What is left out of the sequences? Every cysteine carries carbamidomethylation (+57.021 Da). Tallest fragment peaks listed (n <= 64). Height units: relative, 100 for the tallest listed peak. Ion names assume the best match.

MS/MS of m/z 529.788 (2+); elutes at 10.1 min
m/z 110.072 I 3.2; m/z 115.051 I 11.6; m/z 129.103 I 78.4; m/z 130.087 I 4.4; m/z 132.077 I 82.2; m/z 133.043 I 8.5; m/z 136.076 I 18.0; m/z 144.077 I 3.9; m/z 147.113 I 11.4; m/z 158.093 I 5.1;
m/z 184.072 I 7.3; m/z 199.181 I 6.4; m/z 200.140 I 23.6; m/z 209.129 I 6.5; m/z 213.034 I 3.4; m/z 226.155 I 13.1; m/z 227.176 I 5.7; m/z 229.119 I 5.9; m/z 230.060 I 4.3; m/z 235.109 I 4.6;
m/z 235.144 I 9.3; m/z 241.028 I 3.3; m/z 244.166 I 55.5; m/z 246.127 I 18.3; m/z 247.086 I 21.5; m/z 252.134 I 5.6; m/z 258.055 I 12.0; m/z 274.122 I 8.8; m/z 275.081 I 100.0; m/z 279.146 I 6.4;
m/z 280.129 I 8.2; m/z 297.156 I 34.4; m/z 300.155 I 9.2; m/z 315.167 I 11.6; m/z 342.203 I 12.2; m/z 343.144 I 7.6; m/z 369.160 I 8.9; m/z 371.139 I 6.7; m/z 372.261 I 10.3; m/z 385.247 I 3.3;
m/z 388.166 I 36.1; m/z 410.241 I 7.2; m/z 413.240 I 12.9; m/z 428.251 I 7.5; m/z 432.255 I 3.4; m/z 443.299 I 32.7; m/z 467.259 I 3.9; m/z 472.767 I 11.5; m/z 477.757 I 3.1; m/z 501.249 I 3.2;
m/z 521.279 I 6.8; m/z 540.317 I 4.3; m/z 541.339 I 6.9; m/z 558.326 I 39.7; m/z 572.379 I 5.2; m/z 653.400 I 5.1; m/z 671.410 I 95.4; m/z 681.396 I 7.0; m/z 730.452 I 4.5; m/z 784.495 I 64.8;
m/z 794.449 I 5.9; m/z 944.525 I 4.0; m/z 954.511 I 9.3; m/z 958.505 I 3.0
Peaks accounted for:
147.11 → y1 +K
244.17 → y2 +P
372.26 → y3 +K
443.30 → y4 +A
558.33 → y5 +D
671.41 → y6 +I
784.50 → y7 +I
944.53 → y8 +C
472.77 → y8^2
275.08 → b2 +NC
388.17 → b3 +I
501.25 → b4 +I
129.10 → y1-H2O
130.09 → y1-NH3
226.16 → y2-H2O
540.32 → y5-H2O
653.40 → y6-H2O
258.06 → b2-NH3
371.14 → b3-NH3
247.09 → a2
521.28 → p-NH3^2
199.18 → internal II-CO
200.14 → internal AK
227.18 → internal II
229.12 → internal ID
246.13 → internal CI-CO
274.12 → internal CI
300.16 → internal IDA
315.17 → internal DAK
342.20 → internal IID
413.24 → internal IIDA
428.25 → internal IDAK
133.04 → immonium C(cam)
Candidate peptides:
* NCIIDAKPK, probability 99%
Chemical formula: C45H79N13O14S | Theoretical neutral mass: 1057.5590 Da | Explained intensity: 72% | Cleavages seen: 8 of 8 | Observed mass: 1057.561 Da | Order not shown by the fragments: none

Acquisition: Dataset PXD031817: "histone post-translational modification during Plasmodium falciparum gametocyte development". The material is from Plasmodium falciparum 3D7. Saponin-released gametocytes lysed in Triton buffer; histones acid-extracted (0.25 M HCl), TCA-precipitated, separated by SDS-PAGE, three gel slices digested with trypsin, chymotrypsin or elastase; NanoAcquity nanoLC coupled to Q Exactive Plus Orbitrap MS/MS. Conditions of this sample: strain: 3D7; material: gametocytes; extract: acid-extracted histones, in-gel digest. Digestion was done with trypsin. Spectra were acquired on Q Exactive Plus.